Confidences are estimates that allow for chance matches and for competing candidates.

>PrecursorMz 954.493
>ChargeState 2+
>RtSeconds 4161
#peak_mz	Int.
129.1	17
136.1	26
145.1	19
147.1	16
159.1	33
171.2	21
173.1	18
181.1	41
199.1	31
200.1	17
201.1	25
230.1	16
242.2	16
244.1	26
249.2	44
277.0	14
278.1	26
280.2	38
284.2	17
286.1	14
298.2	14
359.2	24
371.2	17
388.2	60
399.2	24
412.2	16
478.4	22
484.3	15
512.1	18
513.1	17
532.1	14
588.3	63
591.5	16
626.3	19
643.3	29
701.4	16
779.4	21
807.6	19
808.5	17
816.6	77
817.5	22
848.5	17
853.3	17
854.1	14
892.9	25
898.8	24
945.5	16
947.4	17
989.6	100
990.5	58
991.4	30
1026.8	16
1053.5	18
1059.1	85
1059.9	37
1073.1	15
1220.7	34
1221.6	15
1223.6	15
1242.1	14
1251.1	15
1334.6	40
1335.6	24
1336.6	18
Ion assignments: 147.1 y1, 278.1 y2, 478.4 y4, 591.5 y5, 779.4 y7, 989.6 y9, 1220.7 y11, 1334.6 y12, 816.6 y15(2+), 277.0 b2, 129.1 y1-H2O, 249.2 a2, 945.5 precursor-H2O(2+), 136.1 Y immonium, 990.5 y9 iso1, 1221.6 y11 iso1, 1335.6 y12 iso1
Candidates, best first:
1. IYPTVNCQPLGMISLMK: almost certain, 99%
Modified residues: none; Intensity explained: 34%; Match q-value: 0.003; Source protein: Kininogen-1 (KNG1, P01042); Species: Homo sapiens

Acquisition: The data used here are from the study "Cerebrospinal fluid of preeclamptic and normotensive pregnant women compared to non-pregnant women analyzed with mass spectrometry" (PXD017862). Sample organism: Homo sapiens. The study asks whether pregnancy-related proteins in cerebrospinal fluid are associated with preeclampsia. CSF collected at spinal anesthesia from preeclamptic women, normotensive pregnant women and non-pregnant women was compared by label-free proteomics. Conditions of this sample: material: cerebrospinal fluid; clinical group: non-pregnant. The sample was digested using trypsin. Note that the data were acquired on Orbitrap Fusion Lumos with HCD fragmentation. Fragment masses are of low resolution, good to about 0.5 m/z.